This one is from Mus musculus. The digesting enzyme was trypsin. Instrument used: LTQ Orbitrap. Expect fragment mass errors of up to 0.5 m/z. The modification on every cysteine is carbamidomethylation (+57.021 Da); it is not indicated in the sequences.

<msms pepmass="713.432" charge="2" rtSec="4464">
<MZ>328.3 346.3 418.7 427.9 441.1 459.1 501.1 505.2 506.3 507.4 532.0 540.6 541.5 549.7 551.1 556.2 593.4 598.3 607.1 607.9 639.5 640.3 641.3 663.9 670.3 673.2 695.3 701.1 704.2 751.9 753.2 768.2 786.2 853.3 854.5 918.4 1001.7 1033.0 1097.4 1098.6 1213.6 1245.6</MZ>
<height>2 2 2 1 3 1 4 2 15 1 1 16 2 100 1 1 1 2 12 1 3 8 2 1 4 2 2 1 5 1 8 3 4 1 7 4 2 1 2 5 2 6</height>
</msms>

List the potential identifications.
VLDPFTIK[Label:13C(6)]PLDR[Label:13C(6)], confident

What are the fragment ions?
506.3	y4
640.3	y5 +K[Label:13C(6)]
854.5	y7 +TI
1098.6	y9 +PF
549.7	y9++
1213.6	y10 +D
607.1	y10++
328.3	b3 +VLD
673.2	b6 +PFT
786.2	b7 +I
1245.6	b11
540.6	y9-H2O++
768.2	b7-H2O
704.2	parent-H2O++
507.4	y4 isotope
641.3	y5 isotope

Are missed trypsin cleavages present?
Zero missed sites.

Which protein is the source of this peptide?
Transketolase (Tkt, P40142), residues 531 to 542.

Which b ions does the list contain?
b3, b6, b7 and b11.

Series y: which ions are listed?
y4, y5, y7, y9 and y10.